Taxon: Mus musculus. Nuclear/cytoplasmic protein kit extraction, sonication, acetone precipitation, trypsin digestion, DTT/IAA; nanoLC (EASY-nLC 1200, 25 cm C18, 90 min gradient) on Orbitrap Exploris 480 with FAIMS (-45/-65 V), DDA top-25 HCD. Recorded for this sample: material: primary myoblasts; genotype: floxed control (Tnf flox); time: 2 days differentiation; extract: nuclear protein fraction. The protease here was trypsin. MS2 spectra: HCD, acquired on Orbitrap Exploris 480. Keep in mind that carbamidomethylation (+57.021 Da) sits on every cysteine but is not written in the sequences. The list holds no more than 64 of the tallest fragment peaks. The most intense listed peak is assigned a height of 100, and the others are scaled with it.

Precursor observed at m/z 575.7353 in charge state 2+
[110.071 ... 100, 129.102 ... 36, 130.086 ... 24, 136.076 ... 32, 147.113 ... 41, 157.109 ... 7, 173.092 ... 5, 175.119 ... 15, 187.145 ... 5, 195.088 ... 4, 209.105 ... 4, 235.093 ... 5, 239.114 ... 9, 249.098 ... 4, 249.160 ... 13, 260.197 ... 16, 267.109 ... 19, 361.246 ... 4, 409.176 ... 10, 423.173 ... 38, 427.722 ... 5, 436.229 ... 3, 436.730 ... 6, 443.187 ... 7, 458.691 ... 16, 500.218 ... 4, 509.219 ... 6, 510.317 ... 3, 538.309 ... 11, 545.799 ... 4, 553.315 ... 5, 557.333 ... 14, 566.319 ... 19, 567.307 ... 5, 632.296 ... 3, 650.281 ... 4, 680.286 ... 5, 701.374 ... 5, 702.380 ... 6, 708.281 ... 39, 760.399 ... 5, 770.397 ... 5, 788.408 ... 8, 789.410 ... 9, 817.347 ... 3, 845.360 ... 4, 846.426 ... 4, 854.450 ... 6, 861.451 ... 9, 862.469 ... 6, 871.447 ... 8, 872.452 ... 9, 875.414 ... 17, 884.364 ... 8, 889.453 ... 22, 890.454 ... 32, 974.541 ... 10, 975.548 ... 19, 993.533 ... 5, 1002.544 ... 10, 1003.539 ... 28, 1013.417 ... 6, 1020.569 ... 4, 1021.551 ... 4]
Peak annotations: 110.071 is imm(H); 136.076 is imm(Y); 235.093 is y2; 239.114 is a2; 249.098 is b2-H2O; 267.109 is b2; 423.173 is b6++; 443.187 is y4; 458.691 is b7++; 509.219 is b8++; 680.286 is a5; 708.281 is b5; 884.364 is y7
Likeliest peptide: HEYFMHATD
Chance of being right: 98%
PTMs: none
Theoretical neutral mass: 1149.4549 Da
Bond coverage: 5 of 8
Precursor neutral mass: 1149.456 Da
Peptide ends: one end was not made by the enzyme
Residues whose order the peaks leave open: H1-E2, Y3-M5